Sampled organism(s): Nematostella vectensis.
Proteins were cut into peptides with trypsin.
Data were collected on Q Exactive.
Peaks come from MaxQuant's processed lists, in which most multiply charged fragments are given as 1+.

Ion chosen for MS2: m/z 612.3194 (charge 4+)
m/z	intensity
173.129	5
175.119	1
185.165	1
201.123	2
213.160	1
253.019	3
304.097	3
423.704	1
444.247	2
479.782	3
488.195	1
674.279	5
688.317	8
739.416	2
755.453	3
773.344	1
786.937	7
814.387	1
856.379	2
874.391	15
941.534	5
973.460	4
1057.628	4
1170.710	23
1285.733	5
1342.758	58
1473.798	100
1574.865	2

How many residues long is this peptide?
Length: 20 residues.

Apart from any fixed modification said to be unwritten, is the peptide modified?
Nope.

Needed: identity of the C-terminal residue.
Arginine, R.

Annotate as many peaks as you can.
175.119 y1
479.782 y7++
1057.628 y8
1170.710 y9
1285.733 y10
1342.758 y11
1473.798 y12
786.937 y13++
201.123 b2
444.247 b4
688.317 b6
874.391 b7
973.460 b8
755.453 y6-NH3
941.534 y7-NH3
856.379 b7-H2O
173.129 a2
185.165 internal IV-CO
213.160 internal IV
304.097 internal MGD
488.195 internal KDED

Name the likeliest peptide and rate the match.
SLKDEDWVMGDIVWTLINRR (high)

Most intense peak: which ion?
The peak at m/z 1473.798 is assigned to y12, which represents the last 12 residues (MGDIVWTLINRR), charge 1+.

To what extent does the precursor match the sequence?
Calculated m/z: 612.3191; error: +0.4 ppm.